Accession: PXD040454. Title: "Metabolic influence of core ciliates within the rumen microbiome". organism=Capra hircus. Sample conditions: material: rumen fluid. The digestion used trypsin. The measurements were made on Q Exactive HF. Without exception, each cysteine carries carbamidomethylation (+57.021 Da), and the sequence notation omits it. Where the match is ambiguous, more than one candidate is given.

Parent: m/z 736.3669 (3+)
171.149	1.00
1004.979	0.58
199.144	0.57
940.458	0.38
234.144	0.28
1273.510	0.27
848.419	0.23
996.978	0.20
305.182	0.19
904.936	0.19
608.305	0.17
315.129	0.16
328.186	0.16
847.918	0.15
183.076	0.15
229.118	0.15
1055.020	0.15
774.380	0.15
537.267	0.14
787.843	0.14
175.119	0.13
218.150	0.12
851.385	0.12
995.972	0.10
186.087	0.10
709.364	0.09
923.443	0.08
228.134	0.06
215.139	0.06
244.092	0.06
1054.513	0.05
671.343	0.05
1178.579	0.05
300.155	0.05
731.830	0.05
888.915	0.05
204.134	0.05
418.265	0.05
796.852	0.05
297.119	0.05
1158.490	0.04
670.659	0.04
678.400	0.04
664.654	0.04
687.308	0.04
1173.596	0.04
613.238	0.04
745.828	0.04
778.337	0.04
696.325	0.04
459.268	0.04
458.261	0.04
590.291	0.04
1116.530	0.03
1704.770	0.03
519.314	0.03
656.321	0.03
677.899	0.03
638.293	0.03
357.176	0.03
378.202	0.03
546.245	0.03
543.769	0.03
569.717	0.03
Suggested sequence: VVEANFMSRPHQEYTLASK
Reliability: very strong, 99%
PTMs: none
Monoisotopic mass: 2206.0841 Da
Error: -2.4 ppm
Intensity explained: 60%
Backbone bonds with an ion: 11 of 18
Residues the ladder does not order: M7-R9, P10-Y14, S18-K19
Identified fragments:
- a2, 171.149
- AN internal, 186.087
- b2, 199.144
- TL internal, 215.139
- VE internal, 229.118
- y2, 234.144
- VEA internal, 300.155
- y3, 305.182
- b3, 328.186
- YTL internal, 378.202
- y4, 418.265
- y5, 519.314
- y13²⁺, 774.380
- y14²⁺, 847.918
- y14²⁺+i, 848.419
- y15²⁺, 904.936
- y16²⁺, 940.458
- y17-H2O²⁺, 995.972
- y17²⁺, 1004.979
- y18²⁺, 1054.513
- y10, 1173.596
Probable second peptide in the scan: AQDCFNEAGFDAK, 2+, precursor 736.81. Ions: y2 218.150, b3 315.129, y5 537.267, y6 608.305, y8 851.385, y10 1158.490, y11 1273.510